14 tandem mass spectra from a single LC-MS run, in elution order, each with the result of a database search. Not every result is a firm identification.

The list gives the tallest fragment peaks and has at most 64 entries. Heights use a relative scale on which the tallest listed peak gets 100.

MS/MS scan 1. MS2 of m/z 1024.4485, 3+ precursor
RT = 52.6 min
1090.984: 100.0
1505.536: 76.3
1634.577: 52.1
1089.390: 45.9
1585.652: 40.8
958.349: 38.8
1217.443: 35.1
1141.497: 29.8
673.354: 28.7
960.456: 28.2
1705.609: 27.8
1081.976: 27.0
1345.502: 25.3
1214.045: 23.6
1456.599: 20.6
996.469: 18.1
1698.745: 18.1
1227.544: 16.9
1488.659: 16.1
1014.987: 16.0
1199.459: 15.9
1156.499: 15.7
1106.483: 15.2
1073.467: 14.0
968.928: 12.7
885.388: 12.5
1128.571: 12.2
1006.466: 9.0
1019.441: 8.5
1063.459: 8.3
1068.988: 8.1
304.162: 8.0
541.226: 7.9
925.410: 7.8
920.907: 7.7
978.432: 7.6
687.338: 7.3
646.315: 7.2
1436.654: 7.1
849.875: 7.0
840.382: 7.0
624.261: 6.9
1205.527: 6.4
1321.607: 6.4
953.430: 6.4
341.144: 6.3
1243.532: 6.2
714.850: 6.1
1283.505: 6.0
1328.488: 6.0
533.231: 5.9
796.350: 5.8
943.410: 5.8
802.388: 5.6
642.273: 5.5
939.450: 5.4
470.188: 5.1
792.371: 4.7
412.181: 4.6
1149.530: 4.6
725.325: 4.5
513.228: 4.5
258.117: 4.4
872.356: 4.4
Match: ETEQATETPQDAALEDNAC(+57.02)GHEPEATQK with an M+1 precursor (98%)
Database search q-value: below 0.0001; From protein: Uncharacterized protein (BN1205_102660, B9QJB6); Protein positions: 671-698; Protein's organism: Toxoplasma gondii
Peak annotations: 1090.984 [y20^2+] | 1585.652 [y14] | 1141.497 [y21^2+] | 673.354 [y6] | 1081.976 [y20-18^2+] | 1456.599 [y13] | 996.469 [y9] | 1698.745 [y15] | 1227.544 [y11] | 1156.499 [y10] | 885.388 [y16^2+] | 541.226 [b5-18] | 920.907 [y17^2+] | 978.432 [y18^2+] | 849.875 [y15^2+] | 341.144 [int. PQD] | 802.388 [y7] | 642.273 [b6-18] | 939.450 [y8] | 470.188 [b4-18] | 412.181 [int. PQDA] | 872.356 [b8-18]

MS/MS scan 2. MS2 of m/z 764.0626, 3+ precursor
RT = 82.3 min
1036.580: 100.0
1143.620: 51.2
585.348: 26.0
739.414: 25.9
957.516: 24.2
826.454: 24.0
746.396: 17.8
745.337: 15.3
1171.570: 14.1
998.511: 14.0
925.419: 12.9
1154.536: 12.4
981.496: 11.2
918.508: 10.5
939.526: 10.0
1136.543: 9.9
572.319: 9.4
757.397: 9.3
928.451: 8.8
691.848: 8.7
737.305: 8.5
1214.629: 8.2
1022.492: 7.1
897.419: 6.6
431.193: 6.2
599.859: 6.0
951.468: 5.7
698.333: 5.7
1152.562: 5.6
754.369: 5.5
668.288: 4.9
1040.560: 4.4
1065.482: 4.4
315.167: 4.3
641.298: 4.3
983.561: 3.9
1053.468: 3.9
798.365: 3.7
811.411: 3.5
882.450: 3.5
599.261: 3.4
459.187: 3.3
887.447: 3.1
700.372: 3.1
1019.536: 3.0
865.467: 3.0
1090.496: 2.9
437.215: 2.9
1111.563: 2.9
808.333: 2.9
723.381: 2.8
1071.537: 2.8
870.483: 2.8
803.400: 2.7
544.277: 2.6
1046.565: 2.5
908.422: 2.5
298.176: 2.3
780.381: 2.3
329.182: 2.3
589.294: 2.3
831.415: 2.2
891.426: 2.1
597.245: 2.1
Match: VTGAPPGNAC(+57.02)ASAVPLSPAPEVAR with an M+1 precursor (90%)
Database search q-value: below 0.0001; From protein: Eukaryotic translation intiation factor,putative (BN1205_077200, B6KAY7); Protein positions: 44-67; Protein's organism: Toxoplasma gondii
Peak annotations: 1036.580 [y10] | 739.414 [y7] | 826.454 [y8] | 925.419 [b10] | 1154.536 [b13] | 939.526 [y9] | 1065.482 [b12-18] | 1019.536 [y10-17] | 437.215 [int. PPGNA] | 298.176 [int. PLS] | 329.182 [b4] | 597.245 [int. PPGNAC(+57.02)]

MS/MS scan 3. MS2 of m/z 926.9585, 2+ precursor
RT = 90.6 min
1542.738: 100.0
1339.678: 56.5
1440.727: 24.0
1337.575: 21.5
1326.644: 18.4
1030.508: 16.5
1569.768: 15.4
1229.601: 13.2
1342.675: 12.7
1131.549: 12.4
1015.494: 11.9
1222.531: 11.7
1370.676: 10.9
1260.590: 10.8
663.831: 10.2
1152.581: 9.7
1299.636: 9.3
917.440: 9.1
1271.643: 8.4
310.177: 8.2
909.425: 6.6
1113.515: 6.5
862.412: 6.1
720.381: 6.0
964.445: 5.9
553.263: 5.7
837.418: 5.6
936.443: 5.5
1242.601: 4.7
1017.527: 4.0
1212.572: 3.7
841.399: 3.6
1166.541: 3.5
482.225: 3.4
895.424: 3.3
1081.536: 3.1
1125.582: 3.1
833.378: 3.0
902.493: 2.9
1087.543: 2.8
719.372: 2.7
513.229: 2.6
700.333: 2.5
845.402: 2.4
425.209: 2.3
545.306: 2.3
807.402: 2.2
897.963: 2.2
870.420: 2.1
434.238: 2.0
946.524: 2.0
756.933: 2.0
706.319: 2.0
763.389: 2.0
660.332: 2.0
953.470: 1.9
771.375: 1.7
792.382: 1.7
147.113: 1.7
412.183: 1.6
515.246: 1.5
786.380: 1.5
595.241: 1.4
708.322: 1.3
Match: GPQETPARPFAFAGDYK with an M+1 precursor (99%)
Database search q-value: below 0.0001; From protein: Putative transmembrane protein (BN1205_097110, B6K8Z6); Protein positions: 435-451; Protein's organism: Toxoplasma gondii
Peak annotations: 1542.738 [b15] | 1339.678 [y12] | 1440.727 [y13] | 1569.768 [y14] | 1015.494 [y9] | 1370.676 [b13] | 1152.581 [b11] | 1299.636 [b12] | 917.440 [prec-18^2+] | 310.177 [y2] | 553.263 [y5] | 837.418 [b8] | 482.225 [y4] | 1081.536 [b10] | 513.229 [b5] | 700.333 [y6] | 425.209 [y3] | 771.375 [y7] | 147.113 [y1] | 412.183 [b4]

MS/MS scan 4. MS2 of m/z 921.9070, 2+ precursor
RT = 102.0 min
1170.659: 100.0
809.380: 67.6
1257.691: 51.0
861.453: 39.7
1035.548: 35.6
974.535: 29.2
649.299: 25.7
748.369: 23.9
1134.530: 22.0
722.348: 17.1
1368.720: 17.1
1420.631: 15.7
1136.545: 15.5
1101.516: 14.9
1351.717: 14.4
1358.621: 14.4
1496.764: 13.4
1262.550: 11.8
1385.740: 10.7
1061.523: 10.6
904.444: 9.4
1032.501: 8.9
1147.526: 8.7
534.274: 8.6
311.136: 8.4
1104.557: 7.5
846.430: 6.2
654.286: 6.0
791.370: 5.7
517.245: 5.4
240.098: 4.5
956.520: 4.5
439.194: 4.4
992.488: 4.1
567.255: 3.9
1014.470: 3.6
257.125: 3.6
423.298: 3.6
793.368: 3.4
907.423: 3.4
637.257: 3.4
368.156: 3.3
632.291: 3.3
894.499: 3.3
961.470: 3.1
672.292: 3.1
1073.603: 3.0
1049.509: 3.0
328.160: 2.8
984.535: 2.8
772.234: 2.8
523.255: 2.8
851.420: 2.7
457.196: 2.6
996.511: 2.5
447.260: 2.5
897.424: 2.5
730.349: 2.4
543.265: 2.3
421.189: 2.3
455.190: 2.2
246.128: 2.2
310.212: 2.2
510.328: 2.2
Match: C(+57.02)LFSADDADTLEAQER with an M+2 precursor (75%); else another sequence or form (25%)
Peak annotations: 1420.631 [y13] | 1262.550 [y11] | 1032.501 [y9] | 1147.526 [y10] | 846.430 [y7] | 1014.470 [y9-18] | 632.291 [y5] | 961.470 [y8] | 421.189 [b3] | 246.128 [a2]

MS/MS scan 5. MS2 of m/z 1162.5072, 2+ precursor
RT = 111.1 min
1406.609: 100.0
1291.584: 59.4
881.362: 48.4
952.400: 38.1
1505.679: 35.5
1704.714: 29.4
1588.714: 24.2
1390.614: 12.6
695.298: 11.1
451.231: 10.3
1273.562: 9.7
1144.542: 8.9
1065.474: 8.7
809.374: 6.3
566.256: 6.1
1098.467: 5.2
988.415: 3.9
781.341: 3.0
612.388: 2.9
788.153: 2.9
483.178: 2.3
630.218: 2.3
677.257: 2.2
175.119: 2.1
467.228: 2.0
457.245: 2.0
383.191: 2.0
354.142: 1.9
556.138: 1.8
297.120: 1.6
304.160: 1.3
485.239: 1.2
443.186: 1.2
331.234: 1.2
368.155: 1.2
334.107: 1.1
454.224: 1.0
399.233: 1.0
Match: GLEGGAADM(+15.99)VDEPLAGEEDFER with an M+1 precursor (98%)
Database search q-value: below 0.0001; From protein: 26S proteasome regulatory particle non-ATPase subunit, putative (BN1205_001250, A0A125YZ90); Protein positions: 90-111; Protein's organism: Toxoplasma gondii
Peak annotations: 1406.609 [y12] | 1291.584 [y11] | 881.362 [y7] | 952.400 [y8] | 1505.679 [y13] | 1588.714 [y14-64] | 695.298 [y5] | 451.231 [y3] | 1273.562 [y11-18] | 1144.542 [y10-18] | 1065.474 [y9] | 566.256 [y4] | 175.119 [y1] | 467.228 [b6-18] | 304.160 [y2] | 485.239 [b6] | 334.107 [int. ADM(+15.99)]

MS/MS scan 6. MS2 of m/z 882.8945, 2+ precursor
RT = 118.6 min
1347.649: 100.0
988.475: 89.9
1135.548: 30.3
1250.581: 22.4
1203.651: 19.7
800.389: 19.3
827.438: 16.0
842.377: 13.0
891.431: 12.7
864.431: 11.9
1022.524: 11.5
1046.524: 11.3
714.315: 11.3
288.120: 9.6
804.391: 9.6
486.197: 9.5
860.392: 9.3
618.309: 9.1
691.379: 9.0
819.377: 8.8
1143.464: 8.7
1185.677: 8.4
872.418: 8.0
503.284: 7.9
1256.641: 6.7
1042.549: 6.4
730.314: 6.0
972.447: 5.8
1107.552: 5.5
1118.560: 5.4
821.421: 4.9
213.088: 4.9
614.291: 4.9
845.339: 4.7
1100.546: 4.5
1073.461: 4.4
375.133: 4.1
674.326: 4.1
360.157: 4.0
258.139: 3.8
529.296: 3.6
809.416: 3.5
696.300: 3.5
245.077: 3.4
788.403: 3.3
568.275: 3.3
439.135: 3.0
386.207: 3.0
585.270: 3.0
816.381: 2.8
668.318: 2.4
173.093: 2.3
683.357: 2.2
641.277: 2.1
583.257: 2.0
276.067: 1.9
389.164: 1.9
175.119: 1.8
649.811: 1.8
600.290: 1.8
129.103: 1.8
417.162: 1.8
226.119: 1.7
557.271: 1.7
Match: TADEPDFPSWDVEQK with an M+1 precursor (99%)
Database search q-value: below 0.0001
Peak annotations: 988.475 [y8] | 1135.548 [y9] | 1250.581 [y10] | 891.431 [y7] | 714.315 [int. PSWDVE] | 288.120 [b3] | 804.391 [y6] | 486.197 [int. PSWD] | 618.309 [y5] | 503.284 [y4] | 730.314 [y12-17^2+] | 674.326 [y11^2+] | 360.157 [int. PDF] | 568.275 [y9^2+] | 386.207 [y3-18] | 585.270 [int. PSWDV] | 173.093 [b2] | 129.103 [y1-18] | 417.162 [b4]

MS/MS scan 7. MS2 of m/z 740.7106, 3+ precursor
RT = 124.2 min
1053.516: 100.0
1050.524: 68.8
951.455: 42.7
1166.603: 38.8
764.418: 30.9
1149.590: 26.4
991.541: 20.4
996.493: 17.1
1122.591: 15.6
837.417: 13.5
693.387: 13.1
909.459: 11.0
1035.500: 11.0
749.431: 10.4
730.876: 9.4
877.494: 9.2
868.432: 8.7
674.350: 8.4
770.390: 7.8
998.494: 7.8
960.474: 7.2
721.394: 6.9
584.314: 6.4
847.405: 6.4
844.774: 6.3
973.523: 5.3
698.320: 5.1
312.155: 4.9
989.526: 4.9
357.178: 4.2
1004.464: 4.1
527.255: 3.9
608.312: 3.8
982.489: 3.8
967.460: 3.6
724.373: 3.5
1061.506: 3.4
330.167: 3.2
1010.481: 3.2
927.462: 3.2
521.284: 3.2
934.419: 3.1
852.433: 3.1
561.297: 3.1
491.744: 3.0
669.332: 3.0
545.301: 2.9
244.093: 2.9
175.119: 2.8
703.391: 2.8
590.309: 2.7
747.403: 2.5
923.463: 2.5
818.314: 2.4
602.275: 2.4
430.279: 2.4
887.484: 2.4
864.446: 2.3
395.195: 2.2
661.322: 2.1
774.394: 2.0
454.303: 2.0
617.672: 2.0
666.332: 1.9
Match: VVHNASIM(+15.99)NAIGSC(+57.02)GLQLYR with an M+1 precursor (99%)
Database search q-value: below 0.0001; From protein: diphthine methyl ester synthase (BN1205_001910, B9PRB0); Protein positions: 108-127; Protein's organism: Toxoplasma gondii
Peak annotations: 1053.516 [b10] | 1166.603 [b11] | 1149.590 [b11-17] | 996.493 [y8] | 909.459 [y7] | 1035.500 [b10-18] | 749.431 [y6] | 868.432 [b8] | 721.394 [b7] | 527.255 [b10^2+] | 608.312 [b6] | 982.489 [b9] | 521.284 [b5] | 491.744 [b9^2+] | 175.119 [y1] | 703.391 [b7-18] | 590.309 [b6-18]

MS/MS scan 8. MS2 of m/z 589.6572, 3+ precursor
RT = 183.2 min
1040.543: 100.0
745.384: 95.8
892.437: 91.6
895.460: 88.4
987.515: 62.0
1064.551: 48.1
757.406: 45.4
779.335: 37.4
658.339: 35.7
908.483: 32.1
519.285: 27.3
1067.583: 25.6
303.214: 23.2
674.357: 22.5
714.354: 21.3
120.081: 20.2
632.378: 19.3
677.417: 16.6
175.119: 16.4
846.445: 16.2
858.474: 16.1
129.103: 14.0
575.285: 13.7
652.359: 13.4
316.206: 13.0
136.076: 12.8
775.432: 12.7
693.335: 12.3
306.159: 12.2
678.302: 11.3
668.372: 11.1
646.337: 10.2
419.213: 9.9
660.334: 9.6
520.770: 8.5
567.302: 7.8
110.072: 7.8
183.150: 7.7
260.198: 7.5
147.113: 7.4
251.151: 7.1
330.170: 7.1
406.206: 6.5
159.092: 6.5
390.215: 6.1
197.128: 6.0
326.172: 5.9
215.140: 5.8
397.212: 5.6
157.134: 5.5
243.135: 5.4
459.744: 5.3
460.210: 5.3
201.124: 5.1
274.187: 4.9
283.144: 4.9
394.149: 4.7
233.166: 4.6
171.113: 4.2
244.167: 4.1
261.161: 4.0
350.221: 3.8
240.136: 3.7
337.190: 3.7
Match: KGYPEVALEFLTDKR with an M+1 precursor (99%)
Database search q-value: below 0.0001; From protein: Coatomer alpha subunit, putative (BN1205_090650, B9QK32); Protein positions: 688-702; Protein's organism: Toxoplasma gondii
Peak annotations: 745.384 [b7] | 987.515 [b9] | 908.483 [y7] | 519.285 [y4] | 303.214 [y2] | 674.357 [b6] | 120.081 [immonium F] | 632.378 [y5] | 175.119 [y1] | 858.474 [b8] | 575.285 [b5] | 652.359 [y11-17^2+] | 136.076 [immonium Y] | 326.172 [int. PEV]

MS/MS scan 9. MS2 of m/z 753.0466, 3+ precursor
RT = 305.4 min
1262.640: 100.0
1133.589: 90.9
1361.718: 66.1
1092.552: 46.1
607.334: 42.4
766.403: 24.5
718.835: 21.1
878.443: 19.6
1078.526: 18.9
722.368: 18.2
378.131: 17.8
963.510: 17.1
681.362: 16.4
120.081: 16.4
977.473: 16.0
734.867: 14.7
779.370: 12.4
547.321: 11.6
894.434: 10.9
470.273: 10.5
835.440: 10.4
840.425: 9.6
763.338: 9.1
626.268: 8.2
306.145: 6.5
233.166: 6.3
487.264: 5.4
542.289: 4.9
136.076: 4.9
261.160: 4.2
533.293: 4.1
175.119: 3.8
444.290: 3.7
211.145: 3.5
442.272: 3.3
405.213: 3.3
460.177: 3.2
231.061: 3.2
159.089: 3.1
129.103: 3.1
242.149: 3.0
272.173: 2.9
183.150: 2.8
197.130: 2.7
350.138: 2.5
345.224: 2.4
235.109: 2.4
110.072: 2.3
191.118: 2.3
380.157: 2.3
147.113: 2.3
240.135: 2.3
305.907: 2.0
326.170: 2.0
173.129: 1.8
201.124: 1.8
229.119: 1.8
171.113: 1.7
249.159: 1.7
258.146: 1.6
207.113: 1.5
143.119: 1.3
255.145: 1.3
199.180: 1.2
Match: DDFIYAAVVGIEQIDHPTPR with an M+1 precursor (99%)
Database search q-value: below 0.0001; From protein: 3'-5' exoribonuclease csl4, putative (BN1205_045800, B9QFL0); Protein positions: 90-109; Protein's organism: Toxoplasma gondii
Peak annotations: 1262.640 [y11] | 1361.718 [y12] | 1092.552 [y9] | 607.334 [y5] | 722.368 [y6] | 378.131 [b3] | 963.510 [y8] | 681.362 [y12^2+] | 120.081 [immonium F] | 470.273 [y4] | 835.440 [y7] | 306.145 [int. YAA] | 233.166 [int. FI-28] | 136.076 [immonium Y] | 261.160 [int. FI] | 175.119 [y1] | 405.213 [int. YAAV] | 231.061 [b2] | 242.149 [int. QI] | 272.173 [y2] | 350.138 [a3] | 235.109 [int. YA] | 110.072 [immonium H] | 201.124 [int. ID-28] | 229.119 [int. ID] | 171.113 [int. AV] | 207.113 [int. YA-28] | 143.119 [int. AV-28] | 255.145 [y2-17]

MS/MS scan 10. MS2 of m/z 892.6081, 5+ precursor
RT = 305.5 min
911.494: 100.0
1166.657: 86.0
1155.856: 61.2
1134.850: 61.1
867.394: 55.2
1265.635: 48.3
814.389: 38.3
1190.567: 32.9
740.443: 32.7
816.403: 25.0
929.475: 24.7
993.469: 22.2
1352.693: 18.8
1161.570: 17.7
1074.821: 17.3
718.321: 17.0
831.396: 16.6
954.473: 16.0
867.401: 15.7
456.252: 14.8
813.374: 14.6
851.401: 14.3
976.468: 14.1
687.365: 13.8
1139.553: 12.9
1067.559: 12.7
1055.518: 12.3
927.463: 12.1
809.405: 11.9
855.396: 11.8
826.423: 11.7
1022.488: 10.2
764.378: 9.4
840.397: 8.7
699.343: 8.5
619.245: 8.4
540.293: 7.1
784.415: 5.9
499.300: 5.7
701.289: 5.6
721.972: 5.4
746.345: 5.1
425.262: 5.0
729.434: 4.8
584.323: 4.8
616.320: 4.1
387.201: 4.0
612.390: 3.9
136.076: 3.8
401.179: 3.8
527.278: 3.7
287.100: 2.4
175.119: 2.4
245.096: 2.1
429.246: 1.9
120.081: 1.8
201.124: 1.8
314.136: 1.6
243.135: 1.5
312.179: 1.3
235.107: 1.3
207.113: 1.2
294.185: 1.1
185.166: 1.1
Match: TGNQW(+31.99)VIYPM(+15.99)YDYAHGQSDSIENITHSIC(+57.02)TLEFDLHR (40%); else another sequence or form (60%)
Peak annotations: 1155.856 [y29^3+] | 814.389 [b7-17] | 1190.567 [y9] | 816.403 [y6] | 929.475 [y7] | 718.321 [b6] | 831.396 [b7] | 813.374 [b7-18] | 976.468 [b8-18] | 687.365 [y5] | 764.378 [y12^2+] | 619.245 [b5] | 540.293 [y4] | 701.289 [b6-17] | 425.262 [y3] | 136.076 [immonium Y] | 401.179 [b4] | 175.119 [y1] | 120.081 [immonium F] | 312.179 [y2]

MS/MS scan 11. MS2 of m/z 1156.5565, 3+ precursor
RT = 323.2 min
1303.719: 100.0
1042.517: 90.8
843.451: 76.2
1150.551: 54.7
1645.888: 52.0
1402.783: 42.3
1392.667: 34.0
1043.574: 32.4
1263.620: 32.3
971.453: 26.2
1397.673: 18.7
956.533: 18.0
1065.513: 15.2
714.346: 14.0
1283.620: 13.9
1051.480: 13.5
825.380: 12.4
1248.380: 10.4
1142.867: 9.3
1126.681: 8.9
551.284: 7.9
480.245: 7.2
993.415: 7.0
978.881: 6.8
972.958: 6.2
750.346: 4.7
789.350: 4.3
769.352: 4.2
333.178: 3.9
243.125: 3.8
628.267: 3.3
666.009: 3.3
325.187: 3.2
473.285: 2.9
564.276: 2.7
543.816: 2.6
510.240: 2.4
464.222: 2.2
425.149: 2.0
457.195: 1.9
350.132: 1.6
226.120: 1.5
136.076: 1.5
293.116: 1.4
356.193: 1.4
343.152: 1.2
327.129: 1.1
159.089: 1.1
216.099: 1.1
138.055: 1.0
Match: SDVSPQHATQVLEGYESQLNQLAEQYAFGEK with an M+1 precursor (90%)
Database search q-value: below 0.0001
Peak annotations: 1150.551 [b11] | 1392.667 [b13] | 1263.620 [b12] | 971.453 [y8] | 1397.673 [y12] | 714.346 [y6] | 1283.620 [y11] | 1051.480 [b10] | 825.380 [y7-17] | 551.284 [y5] | 480.245 [y4] | 333.178 [y3] | 350.132 [int. EGY] | 136.076 [immonium Y] | 356.193 [int. QLN]

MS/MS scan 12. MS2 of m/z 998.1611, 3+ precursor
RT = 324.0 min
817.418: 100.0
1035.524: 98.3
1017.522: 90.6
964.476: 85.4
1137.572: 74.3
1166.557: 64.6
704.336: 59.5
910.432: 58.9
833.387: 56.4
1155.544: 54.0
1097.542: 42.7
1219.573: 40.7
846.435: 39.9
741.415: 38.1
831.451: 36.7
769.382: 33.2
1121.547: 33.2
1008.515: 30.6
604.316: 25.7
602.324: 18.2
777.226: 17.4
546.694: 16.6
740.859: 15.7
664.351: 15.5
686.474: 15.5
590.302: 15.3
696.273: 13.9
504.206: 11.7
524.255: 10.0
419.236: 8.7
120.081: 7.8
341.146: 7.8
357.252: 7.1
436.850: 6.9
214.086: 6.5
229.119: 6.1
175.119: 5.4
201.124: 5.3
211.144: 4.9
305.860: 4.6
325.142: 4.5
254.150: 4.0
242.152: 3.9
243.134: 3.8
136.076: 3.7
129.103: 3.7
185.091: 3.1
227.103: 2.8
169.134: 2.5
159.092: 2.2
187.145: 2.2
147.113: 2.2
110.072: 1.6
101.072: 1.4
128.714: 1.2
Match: RADVFDLFAMQNANFINLPENYIM(+15.99)K with an M+2 precursor (75%); else RADVFDLFAMQN(+0.98)ANFINLPENYIM(+15.99)K with an M+1 precursor (5%); else another sequence or form (20%)
Peak annotations, taking the likeliest candidate: 817.418 [b7] | 1035.524 [b9] | 1017.522 [b9-18] | 964.476 [b8] | 1137.572 [y9] | 1166.557 [b10] | 704.336 [b6] | 910.432 [y7] | 846.435 [y7-64] | 504.206 [int. PENY] | 120.081 [immonium F] | 341.146 [int. PEN] | 229.119 [int. DL] | 201.124 [int. DL-28] | 211.144 [int. LP] | 136.076 [immonium Y] | 129.103 [y1-18] | 227.103 [int. PE] | 147.113 [y1] | 101.072 [immonium Q]

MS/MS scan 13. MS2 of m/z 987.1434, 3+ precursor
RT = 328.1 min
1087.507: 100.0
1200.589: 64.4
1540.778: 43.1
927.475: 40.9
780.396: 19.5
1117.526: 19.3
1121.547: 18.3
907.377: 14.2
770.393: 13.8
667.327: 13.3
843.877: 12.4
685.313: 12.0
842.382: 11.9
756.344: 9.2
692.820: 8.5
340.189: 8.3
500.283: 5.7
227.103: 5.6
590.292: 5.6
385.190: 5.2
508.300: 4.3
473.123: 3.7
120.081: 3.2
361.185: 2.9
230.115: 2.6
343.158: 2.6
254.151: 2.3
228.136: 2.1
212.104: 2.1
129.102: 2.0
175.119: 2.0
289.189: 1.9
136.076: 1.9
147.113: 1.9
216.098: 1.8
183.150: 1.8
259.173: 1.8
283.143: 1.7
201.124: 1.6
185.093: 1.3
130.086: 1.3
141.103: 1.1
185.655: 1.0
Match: ASTTQEGEKGETQAPELLC(+57.02)FLC(+57.02)AFAAK with an M+2 precursor (85%); else another sequence or form (15%)
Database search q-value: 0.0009; From protein: Uncharacterized protein (BN1205_039180, V4YMM4); Protein positions: 956-982; Protein's organism: Toxoplasma gondii
Peak annotations: 1087.507 [y9] | 1200.589 [y10] | 927.475 [y8] | 780.396 [y7] | 770.393 [y13^2+] | 667.327 [y6] | 340.189 [int. PEL] | 227.103 [int. PE] | 120.081 [immonium F] | 361.185 [int. AFAA] | 230.115 [int. TQ] | 343.158 [b4-18] | 254.151 [y5^2+] | 212.104 [int. TQ-18] | 129.102 [y1-18] | 289.189 [y3] | 147.113 [y1] | 201.124 [y2-17] | 130.086 [y1-17]

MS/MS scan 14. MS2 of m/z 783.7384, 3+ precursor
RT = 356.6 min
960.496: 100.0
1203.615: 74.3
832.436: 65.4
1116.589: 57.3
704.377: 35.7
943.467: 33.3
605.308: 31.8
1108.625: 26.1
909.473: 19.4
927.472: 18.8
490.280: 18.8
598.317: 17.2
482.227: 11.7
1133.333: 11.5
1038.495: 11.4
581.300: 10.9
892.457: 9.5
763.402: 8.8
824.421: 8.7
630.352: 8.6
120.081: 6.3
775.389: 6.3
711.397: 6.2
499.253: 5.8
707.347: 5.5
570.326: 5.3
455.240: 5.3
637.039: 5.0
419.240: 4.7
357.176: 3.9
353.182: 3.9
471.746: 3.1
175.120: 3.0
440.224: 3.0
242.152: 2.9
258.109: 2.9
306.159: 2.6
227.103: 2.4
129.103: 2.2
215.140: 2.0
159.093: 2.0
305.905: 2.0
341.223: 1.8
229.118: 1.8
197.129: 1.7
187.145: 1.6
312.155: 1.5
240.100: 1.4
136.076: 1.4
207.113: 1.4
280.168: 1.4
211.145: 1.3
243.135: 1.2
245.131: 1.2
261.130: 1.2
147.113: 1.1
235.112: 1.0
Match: QIQEVIESFASGVQQVDALMR with an M+1 precursor (99%)
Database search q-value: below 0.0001; From protein: LETM1 domain-containing protein LETM2,mitochondrial (BN1205_082170, V4Z0I9); Protein positions: 997-1017; Protein's organism: Toxoplasma gondii
Peak annotations: 960.496 [y8] | 1203.615 [y11] | 832.436 [y7] | 1116.589 [y10] | 704.377 [y6] | 943.467 [y8-17] | 605.308 [y5] | 909.473 [b8-18] | 927.472 [b8] | 490.280 [y4] | 598.317 [b5] | 482.227 [b4-17] | 581.300 [b5-17] | 120.081 [immonium F] | 711.397 [b6] | 499.253 [b4] | 570.326 [a5] | 419.240 [y3] | 357.176 [int. QEV] | 353.182 [b3-17] | 471.746 [y8-18^2+] | 175.120 [y1] | 242.152 [b2] | 258.109 [int. QE] | 306.159 [y2] | 215.140 [int. IE-28] | 229.118 [int. EV] | 240.100 [int. QE-18] | 243.135 [int. IE] | 245.131 [int. LM]

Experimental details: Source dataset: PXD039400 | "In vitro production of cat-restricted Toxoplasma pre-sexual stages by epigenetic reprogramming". Organisms in this study: Homo sapiens and Toxoplasma gondii RH. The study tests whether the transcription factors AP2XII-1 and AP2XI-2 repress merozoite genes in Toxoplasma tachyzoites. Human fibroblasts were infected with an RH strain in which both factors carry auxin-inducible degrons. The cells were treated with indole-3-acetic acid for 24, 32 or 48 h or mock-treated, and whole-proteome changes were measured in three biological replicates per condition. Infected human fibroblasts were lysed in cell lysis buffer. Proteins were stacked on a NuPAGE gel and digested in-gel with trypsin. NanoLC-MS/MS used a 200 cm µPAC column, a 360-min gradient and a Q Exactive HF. Sample details: strain: RH AP2XII-1 mAID / AP2XI-2 mAID; material: infected human foreskin fibroblast cells; genotype: AP2XII-1 and AP2XI-2 conditional double knockdown (auxin-inducible degron); treatment: indole-3-acetic acid (AP2 depletion); time: 48 h; medium: DMEM with 10% fetal bovine serum. Protein cleavage by trypsin. Instrument: Q Exactive HF.